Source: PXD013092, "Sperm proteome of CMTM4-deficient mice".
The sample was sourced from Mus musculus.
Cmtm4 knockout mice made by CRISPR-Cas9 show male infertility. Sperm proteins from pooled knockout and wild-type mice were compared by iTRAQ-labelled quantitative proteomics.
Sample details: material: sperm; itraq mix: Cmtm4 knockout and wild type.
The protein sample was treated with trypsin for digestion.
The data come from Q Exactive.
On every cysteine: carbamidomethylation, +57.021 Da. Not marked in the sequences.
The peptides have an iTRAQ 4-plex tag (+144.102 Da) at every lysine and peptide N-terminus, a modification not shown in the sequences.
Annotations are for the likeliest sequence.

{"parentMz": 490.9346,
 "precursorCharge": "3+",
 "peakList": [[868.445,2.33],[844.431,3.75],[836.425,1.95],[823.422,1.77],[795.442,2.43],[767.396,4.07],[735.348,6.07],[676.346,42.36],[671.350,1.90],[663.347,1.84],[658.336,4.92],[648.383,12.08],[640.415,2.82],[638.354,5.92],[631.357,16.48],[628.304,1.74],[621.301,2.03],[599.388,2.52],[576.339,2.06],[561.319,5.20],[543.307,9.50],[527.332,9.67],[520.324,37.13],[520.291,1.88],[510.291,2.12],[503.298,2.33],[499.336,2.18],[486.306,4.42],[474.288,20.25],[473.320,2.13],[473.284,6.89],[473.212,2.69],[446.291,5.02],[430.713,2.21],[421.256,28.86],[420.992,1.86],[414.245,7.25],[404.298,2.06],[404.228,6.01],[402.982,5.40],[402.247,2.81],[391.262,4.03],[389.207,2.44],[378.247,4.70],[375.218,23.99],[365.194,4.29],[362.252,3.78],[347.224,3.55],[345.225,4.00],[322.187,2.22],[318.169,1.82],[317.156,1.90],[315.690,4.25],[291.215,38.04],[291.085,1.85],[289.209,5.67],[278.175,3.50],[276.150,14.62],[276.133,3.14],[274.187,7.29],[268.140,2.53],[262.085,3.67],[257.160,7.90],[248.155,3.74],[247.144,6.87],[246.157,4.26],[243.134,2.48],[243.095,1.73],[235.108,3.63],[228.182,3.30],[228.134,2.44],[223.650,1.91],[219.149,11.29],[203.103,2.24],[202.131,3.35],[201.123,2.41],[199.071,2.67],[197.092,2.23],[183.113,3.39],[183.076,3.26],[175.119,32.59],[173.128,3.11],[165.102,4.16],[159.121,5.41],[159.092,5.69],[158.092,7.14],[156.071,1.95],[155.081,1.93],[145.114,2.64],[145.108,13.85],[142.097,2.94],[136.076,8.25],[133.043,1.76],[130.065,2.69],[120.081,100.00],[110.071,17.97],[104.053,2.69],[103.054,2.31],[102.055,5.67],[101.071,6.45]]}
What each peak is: 175.119 y1 +R, 274.187 y2 +V, 421.256 y3 +F, 520.324 y4 +V, 648.383 y5 +Q, 276.150 b1 +M, 375.218 b2 +V, 474.288 b3 +V, 561.319 b4 +S, 676.346 b5 +D, 823.422 b6 +F, 158.092 y1-NH3, 257.160 y2-NH3, 404.228 y3-NH3, 503.298 y4-NH3, 631.357 y5-NH3, 543.307 b4-H2O, 658.336 b5-H2O, 248.155 a1, 347.224 a2, 446.291 a3, 219.149 int. VF-CO, 228.134 int. QV, 247.144 int. VF, 276.133 int. FQ, 101.071 immonium Q, 104.053 immonium M, 120.081 immonium F, 145.108 intact tag
Putative IDs:
#1 MVVSDFQVFVR [99%]
Modifications: only the fixed ones | Molecular formula: C65[13C]3H107N16[15N]O17S | Monoisotopic mass: 1469.7823 Da | Explained intensity: 60% | Bonds covered: 10 of 10 | Source protein: Monoglyceride lipase (Mgll, O35678) | Organism: Mus musculus | Precursor neutral mass: 1469.782 Da | Order not fixed by the main ion series: none